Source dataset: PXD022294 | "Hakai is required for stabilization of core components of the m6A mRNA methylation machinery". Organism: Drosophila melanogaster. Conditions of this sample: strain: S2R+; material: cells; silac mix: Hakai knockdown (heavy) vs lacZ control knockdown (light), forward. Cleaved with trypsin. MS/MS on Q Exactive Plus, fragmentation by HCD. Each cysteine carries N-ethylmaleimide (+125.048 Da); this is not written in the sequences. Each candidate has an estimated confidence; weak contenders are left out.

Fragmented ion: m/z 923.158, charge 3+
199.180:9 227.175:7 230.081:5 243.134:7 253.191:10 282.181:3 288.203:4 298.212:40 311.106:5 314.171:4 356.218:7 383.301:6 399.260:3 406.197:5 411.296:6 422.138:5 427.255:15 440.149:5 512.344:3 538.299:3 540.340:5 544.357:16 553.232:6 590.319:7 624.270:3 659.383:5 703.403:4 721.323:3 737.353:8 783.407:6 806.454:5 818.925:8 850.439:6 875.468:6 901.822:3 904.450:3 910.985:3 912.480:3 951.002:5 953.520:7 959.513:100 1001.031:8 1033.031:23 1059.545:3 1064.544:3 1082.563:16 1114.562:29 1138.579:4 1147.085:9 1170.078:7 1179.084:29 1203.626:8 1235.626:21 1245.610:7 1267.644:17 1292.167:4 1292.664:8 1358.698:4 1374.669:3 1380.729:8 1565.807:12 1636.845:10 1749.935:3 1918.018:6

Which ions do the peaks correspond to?
288.203 (y2+ +LR) | 544.357 (y4+ +QK) | 659.383 (y5+ +D) | 806.454 (y6+ +F) | 953.520 (y7+ +F) | 1082.563 (y8+ +E) | 1267.644 (y10+ +GQ) | 1380.729 (y11+ +L) | 1565.807 (y13+ +GQ) | 783.407 (y13++) | 1636.845 (y14+ +A) | 818.925 (y14++) | 1749.935 (y15+ +L) | 875.468 (y15++) | 910.985 (y16++ +A) | 1918.018 (y17+ +P) | 959.513 (y17++) | 1033.031 (y18++ +M(ox)) | 1114.562 (y19++ +Y) | 1179.084 (y20++ +E) | 1235.626 (y21++ +I) | 1292.167 (y22++ +I) | 298.212 (b3+ +LAI) | 411.296 (b4+ +I) | 540.340 (b5+ +E) | 703.403 (b6+ +Y) | 850.439 (b7+ +M(ox)) | 1064.544 (y8-H2O+) | 951.002 (y17-NH3++) | 1001.031 (y18-CH4SO++) | 1147.085 (y20-CH4SO++) | 1170.078 (y20-H2O++) | 1203.626 (y21-CH4SO++) | 383.301 (a4+) | 512.344 (a5+) | 901.822 (p-CH4SO+++) | 199.180 (internal II-CO) | 227.175 (internal II) | 243.134 (internal IE) | 282.181 (internal PAL) | 311.106 (internal YM(ox)) | 356.218 (internal IIE) | 406.197 (internal IEY) | 422.138 (internal EYM(ox)-H2O) | 427.255 (internal AIIE) | 440.149 (internal EYM(ox)) | 538.299 (internal PALAGQ) | 553.232 (internal IEYM(ox)) | 1292.664 (y22++ isotope)

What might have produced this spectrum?
LAIIEYM(ox)PALAGQLGQEFFDQKLR
Confidence in the match: almost certain, 99%

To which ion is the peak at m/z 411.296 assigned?
The peak at m/z 411.296 comes from b4+, that is, the first 4 residues (LAII), charge 1+.